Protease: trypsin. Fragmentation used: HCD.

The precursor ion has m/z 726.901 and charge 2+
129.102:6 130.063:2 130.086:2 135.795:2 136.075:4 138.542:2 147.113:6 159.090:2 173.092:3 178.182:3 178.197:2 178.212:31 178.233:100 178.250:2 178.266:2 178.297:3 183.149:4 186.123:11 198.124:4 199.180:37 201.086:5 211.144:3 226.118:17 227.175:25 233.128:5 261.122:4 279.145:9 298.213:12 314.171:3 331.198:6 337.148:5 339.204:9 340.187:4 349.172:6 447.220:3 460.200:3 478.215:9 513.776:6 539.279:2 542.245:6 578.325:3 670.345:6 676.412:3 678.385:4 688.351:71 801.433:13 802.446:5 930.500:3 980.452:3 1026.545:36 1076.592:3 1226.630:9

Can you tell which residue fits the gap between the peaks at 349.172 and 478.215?
A gap of 129.043 fits glutamate (E), residue mass 129.043.

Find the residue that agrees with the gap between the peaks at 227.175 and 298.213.
A gap of 71.038 fits alanine (A), residue mass 71.037.

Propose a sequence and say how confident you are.
1. IIAEPQIPIESDK | secure, 99%

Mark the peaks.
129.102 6 y1-18
130.063 2 unknown
130.086 2 y1-17
135.795 2 unknown
136.075 4 unknown
138.542 2 unknown
147.113 6 y1
159.090 2 unknown
173.092 3 internal AE-28
178.182 3 unknown
178.197 2 unknown
178.212 31 unknown
178.233 100 unknown
178.250 2 unknown
178.266 2 unknown
178.297 3 unknown
183.149 4 internal IP-28
186.123 11 unknown
198.124 4 internal PQ-28
199.180 37 a2
201.086 5 internal AE
211.144 3 internal IP
226.118 17 internal PQ
227.175 25 b2
233.128 5 unknown
261.122 4 unknown
279.145 9 unknown
298.213 12 b3
314.171 3 internal IAE
331.198 6 unknown
337.148 5 unknown
339.204 9 internal PQI
340.187 4 internal PIE
349.172 6 y3
447.220 3 unknown
460.200 3 y4-18
478.215 9 y4
513.776 6 y9^2+
539.279 2 unknown
542.245 6 internal PIESD
578.325 3 unknown
670.345 6 y6-18
676.412 3 unknown
678.385 4 internal PQIPIE
688.351 71 y6
801.433 13 y7
802.446 5 unknown
930.500 3 unknown
980.452 3 unknown
1026.545 36 y9
1076.592 3 unknown
1226.630 9 y11

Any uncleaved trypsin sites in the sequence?
Zero missed sites.

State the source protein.
Transcription factor BIM2 (BIM2, Q9CAA4), residues 161 to 173; the same sequence is also encoded elsewhere (other genes: 1).

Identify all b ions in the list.
b2 and b3.

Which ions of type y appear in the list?
y1, y3, y4, y6, y7, y9 and y11.